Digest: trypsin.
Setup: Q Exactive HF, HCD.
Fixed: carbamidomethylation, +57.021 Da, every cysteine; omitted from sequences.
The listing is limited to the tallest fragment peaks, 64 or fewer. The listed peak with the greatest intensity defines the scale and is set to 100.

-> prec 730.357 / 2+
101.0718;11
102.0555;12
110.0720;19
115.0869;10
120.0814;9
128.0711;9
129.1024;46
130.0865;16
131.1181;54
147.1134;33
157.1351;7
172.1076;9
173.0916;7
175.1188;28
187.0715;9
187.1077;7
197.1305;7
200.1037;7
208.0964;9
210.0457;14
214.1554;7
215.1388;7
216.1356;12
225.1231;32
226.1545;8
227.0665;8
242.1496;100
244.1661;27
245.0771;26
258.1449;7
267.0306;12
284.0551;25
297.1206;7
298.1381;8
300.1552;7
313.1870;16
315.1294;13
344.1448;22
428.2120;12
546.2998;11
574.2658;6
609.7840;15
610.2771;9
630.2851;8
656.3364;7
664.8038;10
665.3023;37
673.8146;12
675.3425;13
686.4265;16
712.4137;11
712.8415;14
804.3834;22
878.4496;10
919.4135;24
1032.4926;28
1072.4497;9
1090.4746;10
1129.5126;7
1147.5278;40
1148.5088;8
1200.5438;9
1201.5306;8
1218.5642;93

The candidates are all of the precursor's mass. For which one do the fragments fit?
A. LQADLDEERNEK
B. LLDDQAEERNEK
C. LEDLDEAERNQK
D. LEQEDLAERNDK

Answer: A, LQADLDEERNEK.

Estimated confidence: almost certain, 99%
Peaks accounted for: 147.1134 y1 +K, 546.2998 y4 +RNE, 675.3425 y5 +E, 804.3834 y6 +E, 919.4135 y7 +D, 1032.4926 y8 +L, 1147.5278 y9 +D, 574.2658 y9^2, 1218.5642 y10 +A, 609.7840 y10^2, 673.8146 y11^2 +Q, 242.1496 b2 +LQ, 313.1870 b3 +A, 428.2120 b4 +D, 129.1024 y1-H2O, 130.0865 y1-NH3, 258.1449 y2-H2O, 1129.5126 y9-H2O, 1200.5438 y10-H2O, 1201.5306 y10-NH3, 664.8038 y11-H2O^2, 665.3023 y11-NH3^2, 225.1231 b2-NH3, 214.1554 a2, 172.1076 int. QA-CO, 187.0715 int. AD, 200.1037 int. QA, 227.0665 int. DE-H2O, 245.0771 int. DE, 300.1552 int. ADL, 315.1294 int. QAD, 344.1448 int. DLD, 101.0718 imm Q, 102.0555 imm E